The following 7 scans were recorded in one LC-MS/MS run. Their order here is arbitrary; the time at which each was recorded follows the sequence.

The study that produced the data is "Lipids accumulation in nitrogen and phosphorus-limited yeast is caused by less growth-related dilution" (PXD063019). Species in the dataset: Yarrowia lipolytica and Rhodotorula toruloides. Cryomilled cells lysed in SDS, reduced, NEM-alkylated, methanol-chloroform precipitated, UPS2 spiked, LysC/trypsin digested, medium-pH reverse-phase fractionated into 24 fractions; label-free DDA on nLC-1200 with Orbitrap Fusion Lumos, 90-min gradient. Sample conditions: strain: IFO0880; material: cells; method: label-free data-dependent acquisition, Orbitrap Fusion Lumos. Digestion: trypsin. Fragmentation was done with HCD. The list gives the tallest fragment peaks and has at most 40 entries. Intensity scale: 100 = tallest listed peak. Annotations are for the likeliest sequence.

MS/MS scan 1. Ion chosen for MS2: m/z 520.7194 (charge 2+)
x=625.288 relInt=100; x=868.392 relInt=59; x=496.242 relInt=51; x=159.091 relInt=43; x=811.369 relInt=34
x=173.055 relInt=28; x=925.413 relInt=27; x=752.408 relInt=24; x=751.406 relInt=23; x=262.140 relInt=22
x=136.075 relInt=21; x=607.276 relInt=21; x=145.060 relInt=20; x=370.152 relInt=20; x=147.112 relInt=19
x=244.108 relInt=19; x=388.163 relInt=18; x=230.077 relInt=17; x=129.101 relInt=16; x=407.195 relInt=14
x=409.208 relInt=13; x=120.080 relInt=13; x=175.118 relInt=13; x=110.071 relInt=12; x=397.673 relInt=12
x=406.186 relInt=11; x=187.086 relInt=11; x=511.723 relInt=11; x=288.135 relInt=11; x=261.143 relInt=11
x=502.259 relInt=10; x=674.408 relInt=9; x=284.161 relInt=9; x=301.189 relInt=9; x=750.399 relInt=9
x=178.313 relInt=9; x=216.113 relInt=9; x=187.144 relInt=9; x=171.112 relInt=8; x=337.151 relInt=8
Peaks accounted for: 625.288: y5; 868.392: y7; 496.242: y4; 159.091: Imm-W; 811.369: y6; 173.055: b2; 925.413: y8; 262.140: y2; 607.276: y5-H2O; 145.060: a2; 147.112: y1; 244.108: GW internal; 230.077: b3; 129.101: y1-H2O; 409.208: y3; 120.080: Imm-F; 397.673: y6-NH3²⁺; 406.186: y6²⁺; 511.723: parent-H2O²⁺; 216.113: GW-CO internal
Proposed sequence: N[Deamidated]GGWESFDK (confidence 98%)
Recorded at 49.4 min

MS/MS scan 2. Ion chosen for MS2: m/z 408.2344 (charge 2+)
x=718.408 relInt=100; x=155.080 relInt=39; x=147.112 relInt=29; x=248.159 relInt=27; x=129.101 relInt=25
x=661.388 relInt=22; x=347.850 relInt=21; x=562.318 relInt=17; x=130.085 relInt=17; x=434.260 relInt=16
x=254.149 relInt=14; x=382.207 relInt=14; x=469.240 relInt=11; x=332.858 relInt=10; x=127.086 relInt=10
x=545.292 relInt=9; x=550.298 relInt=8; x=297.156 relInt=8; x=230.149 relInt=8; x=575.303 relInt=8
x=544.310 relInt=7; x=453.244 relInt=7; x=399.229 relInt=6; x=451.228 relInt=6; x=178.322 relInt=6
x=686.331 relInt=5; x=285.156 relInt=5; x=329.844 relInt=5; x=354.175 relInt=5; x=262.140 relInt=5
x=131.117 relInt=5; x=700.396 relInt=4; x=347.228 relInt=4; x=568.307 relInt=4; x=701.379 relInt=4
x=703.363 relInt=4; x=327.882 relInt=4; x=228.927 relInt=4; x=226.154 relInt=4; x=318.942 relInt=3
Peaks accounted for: 718.408: y7; 155.080: b2; 147.112: y1; 248.159: y2; 129.101: y1-H2O; 661.388: y6; 562.318: y5; 130.085: y1-NH3; 434.260: y4; 254.149: b3; 382.207: b4; 469.240: b5; 127.086: a2; 545.292: y5-NH3; 550.298: b6-H2O; 230.149: y2-H2O; 544.310: y5-H2O; 399.229: parent-H2O²⁺; 451.228: b5-H2O; 285.156: GVQ internal; 700.396: y7-H2O; 347.228: y3; 568.307: b6; 701.379: y7-NH3; 226.154: a3
Proposed sequence: PGVQSVTK (confidence 99%)
Recorded at 22.7 min

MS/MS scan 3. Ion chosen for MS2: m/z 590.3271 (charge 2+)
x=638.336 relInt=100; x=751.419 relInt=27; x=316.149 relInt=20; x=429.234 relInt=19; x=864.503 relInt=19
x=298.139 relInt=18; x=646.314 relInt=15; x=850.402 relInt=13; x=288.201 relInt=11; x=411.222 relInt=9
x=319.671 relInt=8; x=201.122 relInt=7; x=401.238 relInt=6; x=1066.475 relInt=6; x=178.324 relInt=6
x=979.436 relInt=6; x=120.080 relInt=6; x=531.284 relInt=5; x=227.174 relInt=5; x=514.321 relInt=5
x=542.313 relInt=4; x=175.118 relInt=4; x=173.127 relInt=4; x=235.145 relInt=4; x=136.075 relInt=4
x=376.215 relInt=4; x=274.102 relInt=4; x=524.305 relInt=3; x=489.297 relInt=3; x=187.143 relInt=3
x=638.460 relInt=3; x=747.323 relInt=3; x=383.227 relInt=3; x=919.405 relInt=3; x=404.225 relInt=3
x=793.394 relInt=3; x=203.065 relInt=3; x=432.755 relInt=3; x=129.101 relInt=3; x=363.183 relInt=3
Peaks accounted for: 638.336: y6; 751.419: y7; 316.149: b3; 429.234: b4; 864.503: y8; 298.139: b3-H2O; 411.222: b4-H2O; 319.671: y6²⁺; 201.122: SI internal; 401.238: a4; 227.174: IL internal; 514.321: a5; 542.313: b5; 175.118: y1; 173.127: SI-CO internal; 376.215: y7²⁺; 524.305: b5-H2O; 489.297: y9²⁺; 404.225: y4; 203.065: b2; 432.755: y8²⁺
Proposed sequence: N[Deamidated]SILLPHTAGR (confidence 98%)
Recorded at 46.8 min

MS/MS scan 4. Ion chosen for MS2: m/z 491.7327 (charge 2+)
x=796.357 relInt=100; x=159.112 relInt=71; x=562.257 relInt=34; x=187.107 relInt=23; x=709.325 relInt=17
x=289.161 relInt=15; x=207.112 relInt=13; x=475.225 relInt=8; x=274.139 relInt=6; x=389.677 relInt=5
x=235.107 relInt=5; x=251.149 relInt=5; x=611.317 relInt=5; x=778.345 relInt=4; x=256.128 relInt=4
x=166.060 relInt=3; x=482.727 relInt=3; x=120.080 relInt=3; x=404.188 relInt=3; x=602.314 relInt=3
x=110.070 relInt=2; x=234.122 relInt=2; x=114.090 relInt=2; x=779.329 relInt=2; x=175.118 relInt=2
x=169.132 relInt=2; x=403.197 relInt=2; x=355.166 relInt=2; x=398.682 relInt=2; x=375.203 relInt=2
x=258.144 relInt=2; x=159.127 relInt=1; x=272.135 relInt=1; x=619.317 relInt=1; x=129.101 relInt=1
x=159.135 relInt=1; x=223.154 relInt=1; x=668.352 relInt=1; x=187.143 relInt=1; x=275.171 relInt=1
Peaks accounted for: 796.357: y7; 159.112: a2; 562.257: y5; 187.107: b2; 709.325: y6; 289.161: y2; 207.112: SF-CO internal; 475.225: y4; 274.139: b3; 389.677: y7-H2O²⁺; 235.107: SF internal; 778.345: y7-H2O; 256.128: b3-H2O; 482.727: parent-H2O²⁺; 120.080: Imm-F; 404.188: y3; 779.329: y7-NH3; 175.118: y1; 403.197: b4-H2O; 355.166: y6²⁺; 398.682: y7²⁺; 272.135: y2-NH3
Proposed sequence: SVSFSADNR (confidence 99%)
Recorded at 27.1 min

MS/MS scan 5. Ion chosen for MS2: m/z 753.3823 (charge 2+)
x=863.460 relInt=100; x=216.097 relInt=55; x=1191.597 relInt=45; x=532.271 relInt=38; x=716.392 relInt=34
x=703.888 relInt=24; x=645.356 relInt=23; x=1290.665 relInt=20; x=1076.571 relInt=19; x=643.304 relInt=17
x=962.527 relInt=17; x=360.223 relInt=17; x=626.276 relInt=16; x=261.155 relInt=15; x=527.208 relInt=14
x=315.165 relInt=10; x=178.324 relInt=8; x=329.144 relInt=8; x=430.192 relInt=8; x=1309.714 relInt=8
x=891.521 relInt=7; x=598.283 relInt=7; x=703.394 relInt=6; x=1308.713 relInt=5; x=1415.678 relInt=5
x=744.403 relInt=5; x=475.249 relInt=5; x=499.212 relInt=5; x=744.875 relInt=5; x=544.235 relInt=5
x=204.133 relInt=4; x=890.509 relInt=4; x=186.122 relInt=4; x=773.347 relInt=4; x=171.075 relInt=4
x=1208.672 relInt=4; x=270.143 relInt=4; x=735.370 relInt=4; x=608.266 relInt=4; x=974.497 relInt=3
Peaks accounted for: 863.460: y9; 216.097: b2; 1191.597: y12; 532.271: y6; 716.392: y8; 645.356: y7; 1290.665: y13; 1076.571: y11; 643.304: b6; 962.527: y10; 360.223: y4; 626.276: b6-NH3; 261.155: y3; 527.208: b5-NH3; 315.165: b3; 329.144: NVD internal; 430.192: b4; 475.249: y5; 744.875: parent-NH3²⁺; 544.235: b5; 204.133: y2; 186.122: y2-H2O; 773.347: b7-NH3; 974.497: b9
Proposed sequence: TNVDNVFAIGDVGGK (confidence 99%)
Recorded at 67.2 min

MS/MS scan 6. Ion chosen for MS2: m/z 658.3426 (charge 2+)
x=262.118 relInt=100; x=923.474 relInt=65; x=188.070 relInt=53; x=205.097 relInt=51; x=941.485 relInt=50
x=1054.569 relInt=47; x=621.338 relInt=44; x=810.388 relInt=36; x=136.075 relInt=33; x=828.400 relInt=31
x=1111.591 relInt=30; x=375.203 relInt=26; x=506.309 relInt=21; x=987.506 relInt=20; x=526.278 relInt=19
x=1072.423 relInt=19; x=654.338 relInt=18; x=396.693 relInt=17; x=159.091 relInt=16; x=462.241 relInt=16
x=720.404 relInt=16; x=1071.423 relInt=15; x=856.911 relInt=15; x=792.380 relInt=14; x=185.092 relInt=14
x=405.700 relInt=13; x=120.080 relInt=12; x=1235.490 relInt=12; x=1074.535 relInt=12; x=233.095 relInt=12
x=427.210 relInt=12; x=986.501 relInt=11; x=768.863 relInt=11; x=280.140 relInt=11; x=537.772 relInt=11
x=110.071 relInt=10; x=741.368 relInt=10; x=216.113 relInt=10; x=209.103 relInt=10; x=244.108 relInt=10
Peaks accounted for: 262.118: y2; 923.474: b9-H2O; 205.097: y1; 941.485: b9; 1054.569: b10; 810.388: b8-H2O; 828.400: b8; 1111.591: b11; 375.203: y3; 526.278: b5; 654.338: b6; 159.091: Imm-W; 462.241: b9-H2O²⁺; 405.700: b8-H2O²⁺; 120.080: Imm-F; 427.210: b4; 280.140: b3; 110.071: Imm-H; 741.368: b7; 209.103: b2; 244.108: y2-H2O
Proposed sequence: AHAFVQSSIIGW (confidence 99%)
Recorded at 73.4 min

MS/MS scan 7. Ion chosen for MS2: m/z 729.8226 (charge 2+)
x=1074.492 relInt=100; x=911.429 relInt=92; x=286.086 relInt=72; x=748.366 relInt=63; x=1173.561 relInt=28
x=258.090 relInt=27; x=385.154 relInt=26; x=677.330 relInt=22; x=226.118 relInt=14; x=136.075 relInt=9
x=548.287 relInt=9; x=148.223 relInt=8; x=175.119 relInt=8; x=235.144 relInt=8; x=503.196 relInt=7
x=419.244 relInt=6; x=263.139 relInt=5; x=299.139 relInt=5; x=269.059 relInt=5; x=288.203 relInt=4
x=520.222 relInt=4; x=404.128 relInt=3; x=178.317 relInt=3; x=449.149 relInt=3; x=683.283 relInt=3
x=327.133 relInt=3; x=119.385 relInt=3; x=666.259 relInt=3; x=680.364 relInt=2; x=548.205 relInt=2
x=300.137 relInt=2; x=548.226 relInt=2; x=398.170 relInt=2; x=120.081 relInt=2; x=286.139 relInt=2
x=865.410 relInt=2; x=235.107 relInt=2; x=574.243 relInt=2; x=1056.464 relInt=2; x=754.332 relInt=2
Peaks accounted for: 1074.492: y8; 911.429: y7; 286.086: b2; 748.366: y6; 1173.561: y9; 258.090: a2; 385.154: b3; 677.330: y5; 136.075: Imm-Y; 548.287: y4; 175.119: y1; 235.144: VY-CO internal; 419.244: y3; 263.139: VY internal; 299.139: YY-CO internal; 288.203: y2; 327.133: YY internal; 398.170: YYA internal; 235.107: YA internal
Proposed sequence: GC[Nethylmaleimide]VYYAEEMIR (confidence 99%)
Recorded at 66.6 min